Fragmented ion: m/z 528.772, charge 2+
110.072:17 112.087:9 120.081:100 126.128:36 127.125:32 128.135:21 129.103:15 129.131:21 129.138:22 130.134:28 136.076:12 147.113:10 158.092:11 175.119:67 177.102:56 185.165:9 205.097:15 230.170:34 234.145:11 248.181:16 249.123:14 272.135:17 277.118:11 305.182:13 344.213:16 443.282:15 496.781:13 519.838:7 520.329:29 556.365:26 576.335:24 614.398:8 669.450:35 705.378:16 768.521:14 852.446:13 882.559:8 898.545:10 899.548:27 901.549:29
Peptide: GFFEGTIASK
Chance of being right: 99%
Chemical formula: C49H73N11O15 | Protein: Coatomer subunit alpha (COPA, P53621) | Taxon: Homo sapiens | Neutral mass: 1055.529 Da | Order not shown by the fragments: G1-F2, G5-I7
Identified fragments: imm(F) 120.081; y1-H2O 129.103; y1 147.113; a2 177.102; b2 205.097; y2 234.145; y3 305.182; y6 576.335; y7 705.378; y8 852.446

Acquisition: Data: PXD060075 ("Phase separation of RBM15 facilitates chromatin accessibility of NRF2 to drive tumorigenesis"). Organism: Homo sapiens. The sample: extract: immunoprecipitate, in-gel digest. Protein digestion was performed with trypsin. Data were collected with HCD fragmentation on Q Exactive.